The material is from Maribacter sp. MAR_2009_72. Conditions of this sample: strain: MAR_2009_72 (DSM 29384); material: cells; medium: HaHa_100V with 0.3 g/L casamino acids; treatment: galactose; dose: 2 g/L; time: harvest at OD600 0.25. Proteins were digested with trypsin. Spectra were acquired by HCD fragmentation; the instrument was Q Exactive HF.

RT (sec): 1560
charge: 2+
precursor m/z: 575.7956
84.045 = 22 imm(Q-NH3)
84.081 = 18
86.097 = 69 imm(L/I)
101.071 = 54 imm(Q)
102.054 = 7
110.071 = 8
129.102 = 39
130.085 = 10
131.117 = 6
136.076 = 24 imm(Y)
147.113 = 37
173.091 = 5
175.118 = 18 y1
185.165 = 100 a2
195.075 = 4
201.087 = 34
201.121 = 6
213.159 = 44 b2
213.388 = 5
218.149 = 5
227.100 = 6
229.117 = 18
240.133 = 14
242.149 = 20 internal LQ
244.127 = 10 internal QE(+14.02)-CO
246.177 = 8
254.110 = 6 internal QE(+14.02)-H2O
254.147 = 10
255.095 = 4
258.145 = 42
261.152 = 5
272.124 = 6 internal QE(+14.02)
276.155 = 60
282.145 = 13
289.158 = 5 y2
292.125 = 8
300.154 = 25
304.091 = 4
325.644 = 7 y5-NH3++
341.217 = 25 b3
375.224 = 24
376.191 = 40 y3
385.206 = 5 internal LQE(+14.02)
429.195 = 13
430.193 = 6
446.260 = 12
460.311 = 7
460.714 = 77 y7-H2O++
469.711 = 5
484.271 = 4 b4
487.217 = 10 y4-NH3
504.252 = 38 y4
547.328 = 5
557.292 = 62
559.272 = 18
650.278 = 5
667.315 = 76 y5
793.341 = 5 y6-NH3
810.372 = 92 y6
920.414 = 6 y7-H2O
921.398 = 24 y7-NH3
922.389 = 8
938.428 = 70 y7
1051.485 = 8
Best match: VLQE(+14.02)YQSNR
Match probability: 90%
Mods: methylation on E4 | Calculated mass: 1149.5778 Da | Precursor mass error: -1.0 ppm | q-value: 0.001 | Precursor neutral mass: 1149.577 Da